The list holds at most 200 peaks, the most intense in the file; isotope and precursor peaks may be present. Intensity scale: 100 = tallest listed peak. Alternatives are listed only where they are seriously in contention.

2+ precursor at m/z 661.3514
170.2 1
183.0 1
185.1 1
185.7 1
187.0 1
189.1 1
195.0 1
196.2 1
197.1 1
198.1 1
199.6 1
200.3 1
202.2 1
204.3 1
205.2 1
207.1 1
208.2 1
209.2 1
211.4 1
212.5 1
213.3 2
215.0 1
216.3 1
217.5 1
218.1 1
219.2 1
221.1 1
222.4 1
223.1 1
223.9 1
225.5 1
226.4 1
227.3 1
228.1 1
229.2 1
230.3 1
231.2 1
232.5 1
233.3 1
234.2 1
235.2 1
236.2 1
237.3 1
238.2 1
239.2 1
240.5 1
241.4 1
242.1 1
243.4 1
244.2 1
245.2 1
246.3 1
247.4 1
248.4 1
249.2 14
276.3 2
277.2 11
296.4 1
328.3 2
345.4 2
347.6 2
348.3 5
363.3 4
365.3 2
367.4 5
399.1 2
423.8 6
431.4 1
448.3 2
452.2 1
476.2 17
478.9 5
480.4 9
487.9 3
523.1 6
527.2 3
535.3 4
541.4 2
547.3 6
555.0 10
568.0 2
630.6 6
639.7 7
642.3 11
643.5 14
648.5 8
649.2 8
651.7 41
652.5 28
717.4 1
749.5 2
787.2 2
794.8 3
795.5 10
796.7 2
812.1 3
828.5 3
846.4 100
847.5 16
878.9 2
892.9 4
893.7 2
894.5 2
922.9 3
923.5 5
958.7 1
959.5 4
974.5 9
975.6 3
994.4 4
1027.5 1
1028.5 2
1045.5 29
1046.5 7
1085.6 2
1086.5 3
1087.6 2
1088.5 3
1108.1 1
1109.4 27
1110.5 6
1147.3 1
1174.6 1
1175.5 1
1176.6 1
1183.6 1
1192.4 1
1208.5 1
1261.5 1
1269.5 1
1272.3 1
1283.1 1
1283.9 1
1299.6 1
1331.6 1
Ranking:
1. IVDAQFTALESK: secure
Elemental formula: C59H96N14O20
Calculated monoisotopic mass: 1320.6925 Da
Precursor mass error: -3.2 ppm
Share of listed intensity explained: 41%
Backbone bonds with an ion: 9 of 11
From protein: Phycobiliprotein ApcE (apcE, O68973)
Position in protein: 747-758
Observed mass: 1320.688 Da
Peptide ends: one end was not made by the enzyme
Stretches of unproven order: I1-V2, S11-K12
Annotation: 328.3 b3, 363.3 y3, 476.2 y4, 527.2 b5, 547.3 y5, 648.5 y6, 795.5 y7, 796.7 y7 13C, 828.5 b8-H2O, 846.4 b8, 847.5 b8 13C, 923.5 y8, 959.5 b9, 994.4 y9, 1088.5 b10, 1109.4 y10, 1110.5 y10 13C

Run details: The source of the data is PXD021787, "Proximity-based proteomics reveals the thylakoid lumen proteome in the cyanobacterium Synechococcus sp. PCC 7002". Species in the dataset: Synechococcus sp. and Picosynechococcus sp. PCC 7002. Cleaved with trypsin. Measurements were performed with Q Exactive HF-X as the instrument. Low-resolution MS/MS; allow 0.5 m/z on fragment masses.